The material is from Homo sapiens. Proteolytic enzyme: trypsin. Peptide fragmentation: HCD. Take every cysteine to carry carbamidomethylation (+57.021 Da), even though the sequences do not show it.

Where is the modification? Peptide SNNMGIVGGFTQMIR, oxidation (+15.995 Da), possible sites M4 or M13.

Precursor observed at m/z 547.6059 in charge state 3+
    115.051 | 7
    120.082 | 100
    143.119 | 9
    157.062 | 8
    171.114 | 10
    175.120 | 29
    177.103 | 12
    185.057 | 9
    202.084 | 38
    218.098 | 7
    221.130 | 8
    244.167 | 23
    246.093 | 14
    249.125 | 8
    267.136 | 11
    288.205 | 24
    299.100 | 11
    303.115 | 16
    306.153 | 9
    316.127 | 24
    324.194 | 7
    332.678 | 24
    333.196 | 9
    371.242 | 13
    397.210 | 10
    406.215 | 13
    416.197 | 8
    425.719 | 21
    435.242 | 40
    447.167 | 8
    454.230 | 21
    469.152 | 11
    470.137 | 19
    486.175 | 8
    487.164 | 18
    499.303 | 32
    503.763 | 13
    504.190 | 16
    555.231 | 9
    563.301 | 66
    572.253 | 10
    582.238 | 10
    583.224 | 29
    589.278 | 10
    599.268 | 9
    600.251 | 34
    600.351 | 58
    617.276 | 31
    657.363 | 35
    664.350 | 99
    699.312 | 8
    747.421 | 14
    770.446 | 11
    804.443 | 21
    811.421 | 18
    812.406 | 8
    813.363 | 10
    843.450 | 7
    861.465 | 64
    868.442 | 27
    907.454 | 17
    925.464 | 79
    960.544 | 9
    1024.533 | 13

For y4 at 563.301, y5 at 664.350 and y8 at 925.464, M13 gives a match and placement on M4 gives none. Site assignment: M13 (SNNMGIVGGFTQM(+15.99)IR).

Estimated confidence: 99%
Matched peaks:
175.12: y1
288.21: y2
435.24: y3
563.30: y4
664.35: y5
332.68: y5(2+)
811.42: y6
406.22: y6(2+)
868.44: y7
925.46: y8
1024.53: y9
202.08: b2
316.13: b3
447.17: b4
504.19: b5
617.28: b6
371.24: y3-64
499.30: y4-64
600.35: y5-64
747.42: y6-64
397.21: y6-18(2+)
804.44: y7-64
425.72: y7-18(2+)
861.47: y8-64
907.45: y8-18
454.23: y8-18(2+)
503.76: y9-18(2+)
185.06: b2-17
299.10: b3-17
486.18: b5-18
487.16: b5-17
599.27: b6-18
600.25: b6-17
699.31: b7-17
813.36: b9-17
589.28: a6
115.05: internal GG
143.12: internal GI-28
171.11: internal GI
218.10: internal NM-28
221.13: internal FT-28
246.09: internal NM
249.13: internal FT
303.12: internal NMG
416.20: internal NMGI
120.08: immonium F